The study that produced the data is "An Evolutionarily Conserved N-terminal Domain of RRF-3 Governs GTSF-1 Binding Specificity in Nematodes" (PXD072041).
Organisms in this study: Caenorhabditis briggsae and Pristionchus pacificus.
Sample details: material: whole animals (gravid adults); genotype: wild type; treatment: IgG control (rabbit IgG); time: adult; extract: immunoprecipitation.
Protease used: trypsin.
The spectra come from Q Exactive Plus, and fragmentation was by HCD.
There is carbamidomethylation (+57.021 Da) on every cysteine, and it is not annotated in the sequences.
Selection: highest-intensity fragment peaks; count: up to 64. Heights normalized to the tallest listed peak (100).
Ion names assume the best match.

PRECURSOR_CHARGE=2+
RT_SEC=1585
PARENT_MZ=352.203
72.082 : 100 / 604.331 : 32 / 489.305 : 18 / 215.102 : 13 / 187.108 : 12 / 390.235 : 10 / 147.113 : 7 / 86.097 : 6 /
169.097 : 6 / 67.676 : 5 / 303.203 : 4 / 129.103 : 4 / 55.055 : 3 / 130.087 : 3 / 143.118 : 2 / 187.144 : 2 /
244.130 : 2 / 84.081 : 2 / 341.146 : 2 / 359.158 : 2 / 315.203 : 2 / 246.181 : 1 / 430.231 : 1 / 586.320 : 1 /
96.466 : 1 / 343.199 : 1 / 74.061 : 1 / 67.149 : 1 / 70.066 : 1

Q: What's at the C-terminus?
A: Lysine, K.

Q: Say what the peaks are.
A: 147.113 = y1, 246.181 = y2, 303.203 = y3, 390.235 = y4, 489.305 = y5, 604.331 = y6, 215.102 = b2, 129.103 = y1-H2O, 130.087 = y1-NH3, 586.320 = y6-H2O, 187.108 = a2, 343.199 = parent-H2O++, 244.130 = VSG internal, 359.158 = DVSG internal, 72.082 = imm V, 84.081 = imm K-NH3

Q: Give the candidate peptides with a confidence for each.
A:
- VDVSGVK, probability 0.99